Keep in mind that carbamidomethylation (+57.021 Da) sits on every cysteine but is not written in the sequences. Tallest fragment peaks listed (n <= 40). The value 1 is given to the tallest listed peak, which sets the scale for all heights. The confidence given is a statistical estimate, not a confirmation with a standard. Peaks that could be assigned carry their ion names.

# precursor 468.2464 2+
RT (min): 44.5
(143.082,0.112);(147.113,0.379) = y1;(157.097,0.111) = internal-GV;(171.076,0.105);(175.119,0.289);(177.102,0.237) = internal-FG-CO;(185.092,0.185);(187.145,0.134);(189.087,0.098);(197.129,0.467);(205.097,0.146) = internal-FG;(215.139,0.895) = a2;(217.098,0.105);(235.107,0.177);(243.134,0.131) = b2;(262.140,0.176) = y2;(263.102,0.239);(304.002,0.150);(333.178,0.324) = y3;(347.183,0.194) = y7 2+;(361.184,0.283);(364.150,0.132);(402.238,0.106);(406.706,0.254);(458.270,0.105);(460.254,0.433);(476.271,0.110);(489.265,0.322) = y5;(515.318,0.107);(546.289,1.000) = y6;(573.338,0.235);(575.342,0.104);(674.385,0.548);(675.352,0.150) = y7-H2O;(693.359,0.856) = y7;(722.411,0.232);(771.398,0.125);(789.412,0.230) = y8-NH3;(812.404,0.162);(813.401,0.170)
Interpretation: EIFGGVADK, probability 0.99
Elemental formula: C42H66N10O14
Monoisotopic mass: 934.4760 Da
Error: +2.4 ppm
Matched intensity: 50%
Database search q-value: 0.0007
Protein's organism: Bos taurus
Neutral mass: 934.478 Da

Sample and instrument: The sample was sourced from Bos taurus. Experimental condition: material: testes parenchyma. The digestion used trypsin. Instrument: Q Exactive, HCD.